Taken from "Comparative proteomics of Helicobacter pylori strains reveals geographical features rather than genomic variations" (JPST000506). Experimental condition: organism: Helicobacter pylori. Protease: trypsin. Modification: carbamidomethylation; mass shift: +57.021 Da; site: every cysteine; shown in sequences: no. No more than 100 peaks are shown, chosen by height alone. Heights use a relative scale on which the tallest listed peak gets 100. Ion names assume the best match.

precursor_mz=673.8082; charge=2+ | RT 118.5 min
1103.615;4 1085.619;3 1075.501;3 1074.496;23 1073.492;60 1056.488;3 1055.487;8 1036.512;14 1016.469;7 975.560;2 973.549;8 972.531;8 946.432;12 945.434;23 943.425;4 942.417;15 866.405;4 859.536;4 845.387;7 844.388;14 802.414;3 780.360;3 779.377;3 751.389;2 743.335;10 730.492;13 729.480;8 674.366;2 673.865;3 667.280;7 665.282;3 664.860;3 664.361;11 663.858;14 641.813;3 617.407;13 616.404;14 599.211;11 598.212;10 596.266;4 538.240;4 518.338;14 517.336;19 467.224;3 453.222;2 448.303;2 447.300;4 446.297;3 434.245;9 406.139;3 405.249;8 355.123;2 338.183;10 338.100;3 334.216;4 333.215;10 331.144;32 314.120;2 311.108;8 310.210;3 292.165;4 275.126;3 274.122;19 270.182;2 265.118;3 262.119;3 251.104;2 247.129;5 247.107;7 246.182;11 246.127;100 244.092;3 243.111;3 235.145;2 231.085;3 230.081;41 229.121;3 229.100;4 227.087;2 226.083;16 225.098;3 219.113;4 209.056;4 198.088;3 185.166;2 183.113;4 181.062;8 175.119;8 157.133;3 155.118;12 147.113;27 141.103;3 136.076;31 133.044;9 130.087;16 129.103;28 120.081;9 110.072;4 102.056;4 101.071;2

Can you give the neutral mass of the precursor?
From (m/z − 1.00728) × 2 we get 1345.602 Da.

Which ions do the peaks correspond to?
246.127 is a2, 1073.492 is y9, 331.144 is b3, 136.076 is immonium Y, 1074.496 is y9 iso1, 945.434 is y7, 274.122 is b2, 844.388 is y6, 946.432 is y7 iso1, 743.335 is y5, 338.183 is y2, 120.081 is immonium F, 133.044 is a1, 1055.487 is y9-H2O, 175.119 is y1, 845.387 is y6 iso1, 1016.469 is y8, 247.129 is a2 iso1, 596.266 is y4, 102.056 is immonium E, 275.126 is b2 iso1, 1056.488 is y9-H2O iso1, 1075.501 is y9 iso2, 467.224 is y3

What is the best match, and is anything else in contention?
1. CLGATTFEEYR [near certain, 99%]
Probably co-isolated: QNENELVALSVK (2+, m/z 672.36): 147.113 is y1, 243.111 is b2, 246.182 is y2, 333.215 is y3, 446.297 is y4, 517.336 is y5, 616.404 is y6